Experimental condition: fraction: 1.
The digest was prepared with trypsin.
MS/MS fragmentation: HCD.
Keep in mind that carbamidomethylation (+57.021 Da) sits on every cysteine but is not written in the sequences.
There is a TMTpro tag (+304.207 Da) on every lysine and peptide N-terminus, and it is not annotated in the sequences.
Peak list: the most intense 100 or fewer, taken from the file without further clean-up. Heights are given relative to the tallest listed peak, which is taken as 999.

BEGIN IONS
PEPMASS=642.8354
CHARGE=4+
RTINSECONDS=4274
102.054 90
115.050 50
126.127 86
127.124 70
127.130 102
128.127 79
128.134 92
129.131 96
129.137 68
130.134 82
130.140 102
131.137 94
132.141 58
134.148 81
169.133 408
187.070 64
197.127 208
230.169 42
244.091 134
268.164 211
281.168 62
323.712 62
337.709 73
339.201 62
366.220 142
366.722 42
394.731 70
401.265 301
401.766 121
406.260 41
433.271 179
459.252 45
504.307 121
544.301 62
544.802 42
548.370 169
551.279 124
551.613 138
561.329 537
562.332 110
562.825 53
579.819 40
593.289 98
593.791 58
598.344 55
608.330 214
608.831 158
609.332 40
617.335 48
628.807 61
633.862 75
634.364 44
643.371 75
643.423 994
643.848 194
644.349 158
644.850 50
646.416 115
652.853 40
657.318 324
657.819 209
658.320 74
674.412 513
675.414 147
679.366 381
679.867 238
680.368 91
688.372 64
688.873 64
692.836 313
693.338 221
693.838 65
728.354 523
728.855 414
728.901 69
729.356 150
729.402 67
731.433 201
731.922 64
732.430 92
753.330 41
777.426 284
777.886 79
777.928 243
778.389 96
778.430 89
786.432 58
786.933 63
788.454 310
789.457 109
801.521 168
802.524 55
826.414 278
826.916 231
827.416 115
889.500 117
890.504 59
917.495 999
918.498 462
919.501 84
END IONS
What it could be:
  QAGIGGEPVAAGAGCS(+79.97)PRPK, probability 0.99
Modifications: phosphorylation on S16 | Elemental formula: C94[13C]14H181N28[15N]4O35PS | Monoisotopic mass: 2567.3177 Da | Precursor error: -2.0 ppm | Intensity explained: 82% | Bond coverage: 15 of 19 | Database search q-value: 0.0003 | Neutral mass: 2567.312 Da
Fragment ions: E immonium at 102.05, internal-GG at 115.05, reporter at 126.13, reporter at 127.12, reporter at 127.13, reporter at 128.13, reporter at 128.13, reporter at 129.13, reporter at 129.14, reporter at 130.13, reporter at 130.14, reporter at 131.14, reporter at 132.14, reporter at 134.15, internal-PV-CO at 169.13, internal-GE at 187.07, internal-PV at 197.13, internal-GGE at 244.09, internal-PVA at 268.16, internal-PVAA at 339.20, y4 2+ at 401.27, y4 2+ 13C at 401.77, b1 at 433.27, b2 at 504.31, b3-NH3 at 544.30, y2 at 548.37, y13 3+ at 551.28, y13 3+ 13C at 551.61, b3 at 561.33, b3 13C at 562.33, y8-H3PO4 2+ at 579.82, y7 2+ at 593.29, y7 2+ 13C at 593.79, y9-H3PO4 2+ at 608.33, y9-H3PO4 2+ 13C at 608.83, y9-H3PO4 2+ 13C2 at 609.33, y8 2+ at 628.81, a4 at 646.42, y9 2+ at 657.32, y9 2+ 13C at 657.82, y9 2+ 13C2 at 658.32, b4 at 674.41, b4 13C at 675.41, y11-H3PO4 2+ at 679.37, y11-H3PO4 2+ 13C at 679.87, y11-H3PO4 2+ 13C2 at 680.37, y10 2+ at 692.84, y10 2+ 13C at 693.34, y10 2+ 13C2 at 693.84, y11 2+ at 728.35, y11 2+ 13C at 728.86, y12-H3PO4 2+ at 728.90, y11 2+ 13C2 at 729.36, y12-H3PO4 2+ 13C at 729.40, b5 at 731.43, b5 13C at 732.43, y13-H3PO4 2+ at 777.43, y12 2+ at 777.89, y13-H3PO4 2+ 13C at 777.93, y12 2+ 13C at 778.39, y13-H3PO4 2+ 13C2 at 778.43, b6 at 788.45, b6 13C at 789.46, y4 at 801.52, y4 13C at 802.52, y13 2+ at 826.41, y13 2+ 13C at 826.92, y13 2+ 13C2 at 827.42, a7 at 889.50, a7 13C at 890.50, b7 at 917.50, b7 13C at 918.50, b7 13C2 at 919.50